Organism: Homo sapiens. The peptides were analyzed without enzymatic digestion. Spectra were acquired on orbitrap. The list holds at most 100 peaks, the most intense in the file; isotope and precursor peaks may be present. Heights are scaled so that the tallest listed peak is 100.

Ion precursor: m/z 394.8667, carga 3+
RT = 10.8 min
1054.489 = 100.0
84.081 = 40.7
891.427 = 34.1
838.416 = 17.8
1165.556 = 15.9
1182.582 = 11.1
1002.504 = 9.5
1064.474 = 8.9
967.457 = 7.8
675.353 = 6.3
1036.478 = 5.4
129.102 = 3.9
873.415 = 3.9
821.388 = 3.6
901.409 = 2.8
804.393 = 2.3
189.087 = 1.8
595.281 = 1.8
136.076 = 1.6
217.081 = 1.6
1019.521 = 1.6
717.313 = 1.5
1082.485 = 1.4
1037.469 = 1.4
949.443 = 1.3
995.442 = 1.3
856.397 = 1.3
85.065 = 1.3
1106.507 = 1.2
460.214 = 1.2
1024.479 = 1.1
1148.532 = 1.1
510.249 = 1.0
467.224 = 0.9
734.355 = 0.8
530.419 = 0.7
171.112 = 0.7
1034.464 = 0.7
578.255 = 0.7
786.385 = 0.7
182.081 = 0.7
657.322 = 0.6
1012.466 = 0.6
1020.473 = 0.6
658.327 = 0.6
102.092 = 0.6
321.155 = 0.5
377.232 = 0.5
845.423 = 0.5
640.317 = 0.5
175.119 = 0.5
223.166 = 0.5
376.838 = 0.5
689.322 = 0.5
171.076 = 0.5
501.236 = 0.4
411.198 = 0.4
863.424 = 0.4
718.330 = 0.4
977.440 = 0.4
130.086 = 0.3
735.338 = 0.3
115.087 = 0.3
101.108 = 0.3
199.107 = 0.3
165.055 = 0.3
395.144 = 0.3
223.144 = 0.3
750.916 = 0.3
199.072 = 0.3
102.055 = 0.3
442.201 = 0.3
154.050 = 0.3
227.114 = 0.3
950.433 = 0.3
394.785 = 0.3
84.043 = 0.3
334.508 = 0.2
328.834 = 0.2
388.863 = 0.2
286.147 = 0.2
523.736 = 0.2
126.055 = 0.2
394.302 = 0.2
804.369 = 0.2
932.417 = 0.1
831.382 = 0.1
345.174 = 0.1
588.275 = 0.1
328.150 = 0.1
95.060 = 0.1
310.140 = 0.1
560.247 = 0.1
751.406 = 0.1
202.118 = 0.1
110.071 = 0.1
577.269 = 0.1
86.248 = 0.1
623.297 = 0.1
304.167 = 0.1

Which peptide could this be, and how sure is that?
1) KSESRQERY (0.99)

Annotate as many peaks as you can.
imm E-H2O	84.043
imm K-NH3	84.081
a1	101.108
imm E	102.055
imm Y	136.076
y1	182.081
internal-SE-CO	189.087
internal-SE-H2O	199.072
b2-NH3	199.107
internal-SE	217.081
b5-NH3++	286.147
y2-NH3	321.155
b3-NH3	328.150
b3	345.174
precursor-H2O+++	388.863
y6-NH3++	411.198
internal-SESR	460.214
y3	467.224
y4-H2O	577.269
y4-NH3	578.255
y4	595.281
y5-NH3	734.355
y6-NH3	821.388
y6	838.416
b7	845.423
y7-H2O	949.443
y7-NH3	950.433
y7	967.457
y8-H2O	1036.478
y8-NH3	1037.469
y8	1054.489
precursor	1182.582

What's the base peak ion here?
m/z 1054.489 represents y8, namely the last 8 residues (SESRQERY), charge 1+.

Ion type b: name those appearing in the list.
b3 and b7.

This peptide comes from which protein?
Caldesmon (CALD1, Q05682), residues 152 to 160.